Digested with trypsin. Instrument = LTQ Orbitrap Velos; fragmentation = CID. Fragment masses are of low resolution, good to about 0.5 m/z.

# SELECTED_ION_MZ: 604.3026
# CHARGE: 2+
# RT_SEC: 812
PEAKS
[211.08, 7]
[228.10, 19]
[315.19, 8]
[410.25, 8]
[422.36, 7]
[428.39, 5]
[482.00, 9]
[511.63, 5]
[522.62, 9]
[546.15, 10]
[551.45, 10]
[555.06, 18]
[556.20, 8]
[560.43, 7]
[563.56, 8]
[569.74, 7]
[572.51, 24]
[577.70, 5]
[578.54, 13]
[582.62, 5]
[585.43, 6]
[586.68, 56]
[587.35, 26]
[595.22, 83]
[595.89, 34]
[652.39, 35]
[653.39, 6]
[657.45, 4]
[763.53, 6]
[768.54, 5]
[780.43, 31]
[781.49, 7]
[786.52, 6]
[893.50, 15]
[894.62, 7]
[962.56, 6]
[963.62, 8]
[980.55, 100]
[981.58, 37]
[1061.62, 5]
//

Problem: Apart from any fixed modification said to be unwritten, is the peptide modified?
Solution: Yes. Modification entry: oxidation on M9.

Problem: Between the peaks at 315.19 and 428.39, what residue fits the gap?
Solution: Between the peaks lies a gap of 113.20, matching leucine or isoleucine (L/I), for which the residue mass is 113.08.

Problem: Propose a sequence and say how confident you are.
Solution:
  VQSLQTEQM[+15.9949]K (99%)

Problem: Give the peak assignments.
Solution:
ion	m/z
y3	422.36
y4	551.45
y5	652.39
y6	780.43
y7	893.50
y8	980.55
y9++	555.06
b2	228.10
b3	315.19
b4	428.39
b6	657.45
b7	786.52
b9	1061.62
y6-NH3	763.53
y8-H2O	962.56
y8-H2O++	482.00
b2-NH3	211.08
b4-H2O	410.25
b7-H2O	768.54
precursor-H2O++	595.22
y5 M+1	653.39
y6 M+1	781.49
y7 M+1	894.62
y8 M+1	981.58

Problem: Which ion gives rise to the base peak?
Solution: Identity of m/z 980.55: y8 - the last 8 residues (SLQTEQMK), charge 1+.

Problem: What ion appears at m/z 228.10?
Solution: At m/z 228.10 the ion is b2, which denotes the first 2 residues (VQ), charge 1+.

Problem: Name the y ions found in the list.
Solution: y3, y4, y5, y6, y7, y8 and y9.